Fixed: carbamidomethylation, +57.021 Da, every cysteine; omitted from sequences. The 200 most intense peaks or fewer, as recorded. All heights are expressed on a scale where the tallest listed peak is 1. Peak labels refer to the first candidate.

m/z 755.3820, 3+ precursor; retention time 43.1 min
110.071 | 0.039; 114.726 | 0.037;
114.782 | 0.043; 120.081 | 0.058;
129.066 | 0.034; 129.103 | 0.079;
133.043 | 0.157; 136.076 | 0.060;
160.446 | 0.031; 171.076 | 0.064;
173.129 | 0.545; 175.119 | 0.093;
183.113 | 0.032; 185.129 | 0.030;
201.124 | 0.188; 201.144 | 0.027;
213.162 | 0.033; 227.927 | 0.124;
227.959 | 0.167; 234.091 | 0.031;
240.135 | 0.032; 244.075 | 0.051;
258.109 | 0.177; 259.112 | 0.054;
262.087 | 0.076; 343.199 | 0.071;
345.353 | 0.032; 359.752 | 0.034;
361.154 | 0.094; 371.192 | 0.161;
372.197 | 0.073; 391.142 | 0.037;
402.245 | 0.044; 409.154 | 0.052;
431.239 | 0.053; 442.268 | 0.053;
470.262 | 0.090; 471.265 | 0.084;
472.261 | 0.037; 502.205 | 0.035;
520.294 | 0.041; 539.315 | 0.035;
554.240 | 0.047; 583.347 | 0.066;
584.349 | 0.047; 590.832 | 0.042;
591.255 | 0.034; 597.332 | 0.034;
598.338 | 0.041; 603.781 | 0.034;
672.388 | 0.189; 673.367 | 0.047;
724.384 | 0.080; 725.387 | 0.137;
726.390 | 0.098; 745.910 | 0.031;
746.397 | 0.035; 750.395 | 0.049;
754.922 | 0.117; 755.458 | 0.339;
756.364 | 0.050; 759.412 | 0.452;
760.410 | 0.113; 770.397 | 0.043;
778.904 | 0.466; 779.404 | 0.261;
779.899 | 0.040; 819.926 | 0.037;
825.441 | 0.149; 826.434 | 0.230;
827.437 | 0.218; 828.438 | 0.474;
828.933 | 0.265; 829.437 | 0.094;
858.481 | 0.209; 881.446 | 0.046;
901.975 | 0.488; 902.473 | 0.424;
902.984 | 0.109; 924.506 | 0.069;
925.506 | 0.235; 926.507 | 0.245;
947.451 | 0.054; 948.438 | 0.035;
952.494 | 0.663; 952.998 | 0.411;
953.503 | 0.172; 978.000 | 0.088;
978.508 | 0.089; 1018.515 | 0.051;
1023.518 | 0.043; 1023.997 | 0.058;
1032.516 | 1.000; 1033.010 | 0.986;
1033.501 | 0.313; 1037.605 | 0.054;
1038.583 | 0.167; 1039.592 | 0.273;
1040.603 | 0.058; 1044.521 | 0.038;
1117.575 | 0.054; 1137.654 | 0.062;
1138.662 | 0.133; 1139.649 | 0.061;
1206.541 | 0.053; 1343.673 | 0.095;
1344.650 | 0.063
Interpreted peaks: 175.119: y1+ +R; 431.239: y4+ +NAA; 672.388: y7+ +GAL; 759.412: y8+ +S; 858.481: y9+ +V; 1117.575: y11+ +CV; 1343.673: y13+ +PE; 750.395: y14++ +R; 778.904: y15++ +G; 828.438: y16++ +V; 901.975: y17++ +F; 952.494: y18++ +T; 1032.516: y19++ +C; 201.124: b2+ +TV; 361.154: b3+ +C; 1018.515: b9+; 598.338: y6-NH3+; 770.397: y15-NH3++; 819.926: y16-NH3++; 1023.518: y19-H2O++; 1023.997: y19-NH3++; 183.113: b2-H2O+; 591.255: b5-H2O+; 173.129: a2+; 129.066: int. GA; 185.129: int. AL; 234.091: int. CT-CO; 244.075: int. CT-H2O; 262.087: int. CT; 343.199: int. VVSG; 391.142: int. CTF-H2O; 409.154: int. CTF; 120.081: immonium F; 133.043: immonium C(cam); 760.410: y8+ isotope; 779.404: y15++ isotope; 779.899: y15++ 2nd isotope; 828.933: y16++ isotope; 829.437: y16++ 2nd isotope; 902.473: y17++ isotope; 952.998: y18++ isotope; 953.503: y18++ 2nd isotope; 1033.010: y19++ isotope
Ranking:
- TVCTFVGRPECVVSGALNAAR - 99%
Mods: only the fixed ones; Formula: C95H158N30O30S2; Monoisotopic mass: 2263.1202 Da; Precursor mass error: +1.8 ppm; Share of listed intensity explained: 61%; Cleavages seen: 14 of 20; Residues the ladder does not order: T1-V2, C11-V12, G15-L17, N18-A20

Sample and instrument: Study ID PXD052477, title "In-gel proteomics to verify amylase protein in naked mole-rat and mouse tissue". Organisms in this study: Mus musculus and Heterocephalus glaber. The study asks how naked mole-rat hearts handle glycogen under anoxia and whether amylase protein is present in naked mole-rat and mouse organs. Heart, liver and brain homogenates from both species were separated by SDS-PAGE, and bands in the expected amylase size ranges were excised and analysed by proteomics to verify amylase. Conditions of this sample: extract: in-gel tryptic digest. The protease used was trypsin. Note that the data were acquired on Orbitrap Exploris 480 with HCD fragmentation.